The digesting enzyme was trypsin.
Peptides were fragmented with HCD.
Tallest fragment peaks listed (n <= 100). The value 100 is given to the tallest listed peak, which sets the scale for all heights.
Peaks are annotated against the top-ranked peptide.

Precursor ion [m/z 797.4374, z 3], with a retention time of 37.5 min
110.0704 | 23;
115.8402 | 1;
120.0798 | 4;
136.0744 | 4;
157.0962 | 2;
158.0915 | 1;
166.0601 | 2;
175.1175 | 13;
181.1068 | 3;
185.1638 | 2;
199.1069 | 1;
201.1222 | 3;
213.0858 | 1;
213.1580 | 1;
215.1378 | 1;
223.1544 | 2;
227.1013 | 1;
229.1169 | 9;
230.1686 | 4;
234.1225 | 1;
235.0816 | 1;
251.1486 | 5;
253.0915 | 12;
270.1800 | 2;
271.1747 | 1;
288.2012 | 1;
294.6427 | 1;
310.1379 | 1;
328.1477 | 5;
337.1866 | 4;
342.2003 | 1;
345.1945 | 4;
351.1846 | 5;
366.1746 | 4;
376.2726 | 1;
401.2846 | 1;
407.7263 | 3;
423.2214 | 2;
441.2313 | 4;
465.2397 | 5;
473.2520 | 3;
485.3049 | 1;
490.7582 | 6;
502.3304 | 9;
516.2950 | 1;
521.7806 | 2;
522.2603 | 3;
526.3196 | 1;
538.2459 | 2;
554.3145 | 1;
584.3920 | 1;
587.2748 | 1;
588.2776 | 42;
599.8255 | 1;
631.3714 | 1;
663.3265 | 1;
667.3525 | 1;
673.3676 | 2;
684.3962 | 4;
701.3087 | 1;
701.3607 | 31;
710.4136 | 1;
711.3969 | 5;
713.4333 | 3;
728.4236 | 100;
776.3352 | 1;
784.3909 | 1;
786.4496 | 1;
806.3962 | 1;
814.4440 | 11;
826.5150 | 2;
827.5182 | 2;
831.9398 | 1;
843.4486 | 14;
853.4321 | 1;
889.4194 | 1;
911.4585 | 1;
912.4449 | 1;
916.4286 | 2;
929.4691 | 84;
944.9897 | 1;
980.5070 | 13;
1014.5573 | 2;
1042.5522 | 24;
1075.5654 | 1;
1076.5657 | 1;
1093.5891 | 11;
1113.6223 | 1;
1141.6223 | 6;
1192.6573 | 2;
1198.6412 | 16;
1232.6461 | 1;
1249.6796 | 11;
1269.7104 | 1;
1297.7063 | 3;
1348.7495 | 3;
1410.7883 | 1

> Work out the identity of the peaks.
175.1175 [y1 +R]; 288.2012 [y2 +L]; 401.2846 [y3 +L]; 502.3304 [y4 +T]; 631.3714 [y5 +E]; 728.4236 [y6 +P]; 843.4486 [y7 +D]; 980.5070 [y8 +H]; 490.7582 [y8^2+]; 1093.5891 [y9 +L]; 1192.6573 [y10 +V]; 1249.6796 [y11 +G]; 1348.7495 [y12 +V]; 345.1945 [b1 +(+229.16)-D]; 473.2520 [b2 +Q]; 588.2776 [b3 +D]; 701.3607 [b4 +I]; 814.4440 [b5 +L]; 929.4691 [b6 +D]; 1042.5522 [b7 +L]; 1141.6223 [b8 +V]; 1198.6412 [b9 +G]; 1297.7063 [b10 +V]; 1410.7883 [b11 +L]; 831.9398 [b13^2+ +HD]; 944.9897 [b15^2+ +PE]; 158.0915 [y1-17]; 271.1747 [y2-17]; 485.3049 [y4-17]; 710.4136 [y6-18]; 711.3969 [y6-17]; 1076.5657 [y9-17]; 1232.6461 [y11-17]; 1014.5573 [y18-18^2+]; 911.4585 [b6-18]; 912.4449 [b6-17]; 673.3676 [a4]; 786.4496 [a5]; 1113.6223 [a8]; 1269.7104 [a10]; 157.0962 [int VG]; 185.1638 [int LV-28]; 199.1069 [int PE-28]; 201.1222 [int DI-28]; 213.0858 [int DP]; 213.1580 [int LV]; 215.1378 [int TL]; 223.1544 [int LH-28]; 227.1013 [int PE]; 229.1169 [int DI]; 251.1486 [int LH]; 253.0915 [int HD]; 270.1800 [int LVG]; 310.1379 [int PET-18]; 328.1477 [int PET]; 342.2003 [int DIL]; 366.1746 [int LHD]; 441.2313 [int PETL]; 465.2397 [int VLHD]; 554.3145 [int PETLL]; 110.0704 [imm. H]; 230.1686 [cleaved tag]

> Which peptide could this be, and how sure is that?
(+229.16)-DQDILDLVGVLHDPETLLR
Conf.: 0.99

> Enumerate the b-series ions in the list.
b1, b2, b3, b4, b5, b6, b7, b8, b9, b10, b11, b13 and b15.